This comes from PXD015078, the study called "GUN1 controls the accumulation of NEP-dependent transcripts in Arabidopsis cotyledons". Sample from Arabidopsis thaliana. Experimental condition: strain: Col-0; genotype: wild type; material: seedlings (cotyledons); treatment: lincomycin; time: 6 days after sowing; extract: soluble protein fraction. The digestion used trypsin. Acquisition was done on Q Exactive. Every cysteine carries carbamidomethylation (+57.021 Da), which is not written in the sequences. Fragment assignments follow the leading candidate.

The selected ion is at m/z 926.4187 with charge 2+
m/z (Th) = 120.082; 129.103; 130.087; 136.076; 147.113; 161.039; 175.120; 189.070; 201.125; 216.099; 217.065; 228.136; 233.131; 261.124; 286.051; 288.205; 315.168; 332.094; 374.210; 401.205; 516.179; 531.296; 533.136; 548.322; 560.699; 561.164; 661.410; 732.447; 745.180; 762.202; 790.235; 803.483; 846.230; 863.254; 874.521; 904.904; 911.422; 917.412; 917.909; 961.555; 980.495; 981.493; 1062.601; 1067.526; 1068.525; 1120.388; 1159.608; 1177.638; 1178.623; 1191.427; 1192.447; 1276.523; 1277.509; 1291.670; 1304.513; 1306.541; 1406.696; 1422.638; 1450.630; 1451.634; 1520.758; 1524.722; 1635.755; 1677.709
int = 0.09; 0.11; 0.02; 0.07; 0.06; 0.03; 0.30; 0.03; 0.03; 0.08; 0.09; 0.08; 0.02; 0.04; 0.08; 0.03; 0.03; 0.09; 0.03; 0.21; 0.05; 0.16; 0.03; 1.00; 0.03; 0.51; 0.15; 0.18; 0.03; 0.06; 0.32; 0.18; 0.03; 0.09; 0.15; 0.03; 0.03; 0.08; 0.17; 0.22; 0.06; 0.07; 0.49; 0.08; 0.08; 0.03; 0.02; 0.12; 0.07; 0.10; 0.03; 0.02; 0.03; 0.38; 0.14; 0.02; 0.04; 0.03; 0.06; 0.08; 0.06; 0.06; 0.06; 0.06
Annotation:
- immonium Y, 136.076
- y1, 175.120
- a2, 189.070
- b2, 217.065
- internal PY-CO, 233.131
- internal PY, 261.124
- y2, 288.205
- b3, 332.094
- internal IPY, 374.210
- y4-NH3, 531.296
- y4, 548.322
- b5, 561.164
- y5, 661.410
- y6, 732.447
- b7, 790.235
- y7, 803.483
- y8, 874.521
- prec-H2O++, 917.412
- prec-NH3++, 917.909
- y9, 961.555
- y10, 1062.601
- b11, 1120.388
- y11-H2O, 1159.608
- y11, 1177.638
- b12, 1191.427
- a13, 1276.523
- y12, 1291.670
- b13, 1304.513
- y13, 1406.696
- y14, 1520.758
- y15, 1635.755
- b16, 1677.709
Peptide: M(+15.99)S(-18.01)DNDNDTSAAAIPYIR (0.80); M(+15.99)SD(-18.01)NDNDTSAAAIPYIR (0.05)
The site of the modification is ambiguous.
Observed mass: 1850.823 Da